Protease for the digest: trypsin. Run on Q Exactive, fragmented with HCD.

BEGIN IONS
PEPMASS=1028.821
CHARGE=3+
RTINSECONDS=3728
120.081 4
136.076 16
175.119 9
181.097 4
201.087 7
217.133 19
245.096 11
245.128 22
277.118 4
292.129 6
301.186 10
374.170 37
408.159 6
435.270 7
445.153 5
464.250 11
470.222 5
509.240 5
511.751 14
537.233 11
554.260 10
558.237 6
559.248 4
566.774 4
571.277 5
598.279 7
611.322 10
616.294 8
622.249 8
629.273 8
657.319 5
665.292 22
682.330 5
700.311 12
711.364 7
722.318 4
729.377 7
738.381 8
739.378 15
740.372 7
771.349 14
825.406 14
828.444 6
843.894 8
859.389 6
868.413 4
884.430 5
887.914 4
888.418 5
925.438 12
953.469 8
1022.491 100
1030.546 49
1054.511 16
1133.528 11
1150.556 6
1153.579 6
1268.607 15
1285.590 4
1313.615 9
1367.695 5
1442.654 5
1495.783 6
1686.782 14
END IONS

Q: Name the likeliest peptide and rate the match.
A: AEEDLAAALTENGIPFEYQPGEGAFYGPK (prob. 0.99)

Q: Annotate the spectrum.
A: 120.081: immonium F; 136.076: immonium Y; 201.087: b2; 217.133: internal PF-CO; 245.128: internal PF; 277.118: internal FE; 292.129: internal YQ; 301.186: y3; 374.170: internal PFE; 445.153: b4; 464.250: y4; 511.751: y10++; 537.233: internal PFEY; 558.237: b5; 559.248: internal PGEGAF; 566.774: y11-H2O++; 611.322: y5; 629.273: b6; 657.319: y12++; 665.292: internal PFEYQ; 700.311: b7; 739.378: y7; 771.349: b8; 843.894: y15++; 868.413: y8; 884.430: b9; 925.438: y9; 1022.491: y10; 1133.528: y11-NH3; 1150.556: y11; 1285.590: b13; 1313.615: y12; 1442.654: y13; 1686.782: y15

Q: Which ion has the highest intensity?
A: That peak, m/z 1022.491, is y10: the last 10 residues (PGEGAFYGPK), charge 1+.

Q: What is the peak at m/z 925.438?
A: The ion observed at m/z 925.438 is y9. It represents the last 9 residues (GEGAFYGPK), charge 1+.

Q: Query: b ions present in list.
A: b2, b4, b5, b6, b7, b8, b9 and b13.

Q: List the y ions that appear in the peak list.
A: y3, y4, y5, y7, y8, y9, y10, y11, y12, y13 and y15.